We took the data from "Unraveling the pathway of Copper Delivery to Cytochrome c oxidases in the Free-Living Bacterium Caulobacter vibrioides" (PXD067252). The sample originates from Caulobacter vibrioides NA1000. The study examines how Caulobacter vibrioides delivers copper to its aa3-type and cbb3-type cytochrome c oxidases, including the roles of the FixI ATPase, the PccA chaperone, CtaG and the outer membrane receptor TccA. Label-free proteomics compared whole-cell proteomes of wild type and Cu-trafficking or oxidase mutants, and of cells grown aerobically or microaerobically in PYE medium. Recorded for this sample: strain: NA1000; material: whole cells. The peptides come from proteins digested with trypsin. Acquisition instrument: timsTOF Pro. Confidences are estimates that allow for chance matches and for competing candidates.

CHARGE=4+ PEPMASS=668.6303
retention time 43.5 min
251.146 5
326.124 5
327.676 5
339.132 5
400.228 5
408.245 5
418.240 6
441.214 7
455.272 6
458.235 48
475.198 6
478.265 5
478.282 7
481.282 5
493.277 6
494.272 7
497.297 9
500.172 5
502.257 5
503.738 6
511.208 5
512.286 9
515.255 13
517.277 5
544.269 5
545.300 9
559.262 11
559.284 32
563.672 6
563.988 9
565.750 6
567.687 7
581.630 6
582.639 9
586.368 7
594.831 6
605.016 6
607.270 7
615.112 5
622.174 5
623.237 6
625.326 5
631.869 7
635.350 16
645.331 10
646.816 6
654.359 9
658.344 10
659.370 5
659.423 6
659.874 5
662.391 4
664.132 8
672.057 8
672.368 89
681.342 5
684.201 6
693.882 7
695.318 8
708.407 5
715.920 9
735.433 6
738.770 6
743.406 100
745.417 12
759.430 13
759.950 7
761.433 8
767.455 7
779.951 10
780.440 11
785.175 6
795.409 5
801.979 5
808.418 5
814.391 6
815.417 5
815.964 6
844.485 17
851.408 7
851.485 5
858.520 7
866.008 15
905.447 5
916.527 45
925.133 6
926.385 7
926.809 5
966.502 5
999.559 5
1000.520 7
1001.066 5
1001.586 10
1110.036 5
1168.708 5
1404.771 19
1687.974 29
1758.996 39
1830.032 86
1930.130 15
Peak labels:
- y4, 458.235
- y5, 559.284
- y6, 672.368
- y7, 743.406
- b6, 635.350
- b13, 1404.771
- b14²⁺, 759.430
- b15²⁺, 815.964
- b16, 1687.974
- b16²⁺, 844.485
- b17, 1758.996
- b18, 1830.032
- b22³⁺, 738.770
- y4-NH3, 441.214
- y6-H2O, 654.359
- y11-H2O²⁺, 512.286
- y16-NH3²⁺, 780.440
- b13-H2O²⁺, 693.882
- p-H2O⁴⁺, 664.132
Candidate sequences: {"SIPTHVILHPHTALIGAAVALTPEGR": "high"}
Modifications: none; Elemental formula: C121H199N35O33; Theoretical neutral mass: 2670.4970 Da; Matched intensity: 49%; Backbone bonds with an ion: 11 of 25; Protein match: Glucokinase (glk, B8GXA8); Protein positions: 302-327; Precursor neutral mass: 2670.492 Da; Stretches of unproven order: S1-V6, I7-A13, P23-R26